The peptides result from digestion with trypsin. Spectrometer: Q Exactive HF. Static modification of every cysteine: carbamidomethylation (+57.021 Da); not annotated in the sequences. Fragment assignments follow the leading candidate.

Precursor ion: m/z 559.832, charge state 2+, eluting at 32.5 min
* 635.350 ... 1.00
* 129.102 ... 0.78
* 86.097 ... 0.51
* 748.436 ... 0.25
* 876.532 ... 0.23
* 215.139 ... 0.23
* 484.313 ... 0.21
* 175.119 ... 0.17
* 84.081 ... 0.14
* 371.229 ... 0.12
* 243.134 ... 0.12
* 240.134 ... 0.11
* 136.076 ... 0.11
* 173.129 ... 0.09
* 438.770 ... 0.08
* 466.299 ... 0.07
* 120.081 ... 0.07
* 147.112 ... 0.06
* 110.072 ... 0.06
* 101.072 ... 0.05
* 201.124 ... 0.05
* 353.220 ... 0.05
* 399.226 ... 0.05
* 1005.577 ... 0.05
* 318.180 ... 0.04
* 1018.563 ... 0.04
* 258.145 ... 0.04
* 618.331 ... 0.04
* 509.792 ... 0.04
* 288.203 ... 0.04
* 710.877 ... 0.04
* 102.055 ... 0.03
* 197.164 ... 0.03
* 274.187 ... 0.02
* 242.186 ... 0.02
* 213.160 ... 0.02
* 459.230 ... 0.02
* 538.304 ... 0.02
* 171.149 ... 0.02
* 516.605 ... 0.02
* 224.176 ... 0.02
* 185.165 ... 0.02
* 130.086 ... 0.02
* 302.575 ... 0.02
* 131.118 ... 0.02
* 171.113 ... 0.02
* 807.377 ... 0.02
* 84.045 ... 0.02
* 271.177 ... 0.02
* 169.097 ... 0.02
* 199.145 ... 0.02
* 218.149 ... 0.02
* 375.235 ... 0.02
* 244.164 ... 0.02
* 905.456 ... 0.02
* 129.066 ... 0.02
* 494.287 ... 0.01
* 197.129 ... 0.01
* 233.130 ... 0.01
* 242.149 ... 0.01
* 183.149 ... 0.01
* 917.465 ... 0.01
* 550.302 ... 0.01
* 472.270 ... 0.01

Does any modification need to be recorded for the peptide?
Nope.

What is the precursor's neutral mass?
1117.649 Da = 2 × (m/z − 1.00728).

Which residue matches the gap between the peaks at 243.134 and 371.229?
The distance between the peaks is 128.095, which fits the residue mass of lysine (K), 128.095.

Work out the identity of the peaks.
84.045 = imm E-H2O; 84.081 = imm K-NH3; 86.097 = imm L/I; 102.055 = imm E; 136.076 = imm Y; 173.129 = internal-SI-CO; 175.119 = y1; 201.124 = internal-SI; 215.139 = a2; 240.134 = internal-EK-H2O; 242.186 = internal-KL; 243.134 = b2; 258.145 = internal-EK; 271.177 = y2-NH3; 288.203 = y2; 318.180 = y5(2+); 353.220 = b3-H2O; 371.229 = b3; 375.235 = y3; 438.770 = y7(2+); 466.299 = b4-H2O; 484.313 = b4; 494.287 = y8-H2O(2+); 538.304 = y4; 618.331 = y5-NH3; 635.350 = y5; 748.436 = y6; 876.532 = y7; 1005.577 = y8

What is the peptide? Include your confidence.
#1 IEKLPYSIR (prob. 99%)

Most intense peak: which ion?
The m/z 635.350 peak is y5, meaning the last 5 residues (PYSIR), charge 1+.

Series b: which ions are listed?
b2, b3 and b4.

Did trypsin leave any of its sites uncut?
n = 1; after K3.

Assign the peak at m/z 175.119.
m/z 175.119 represents y1, namely the last residue (R), charge 1+.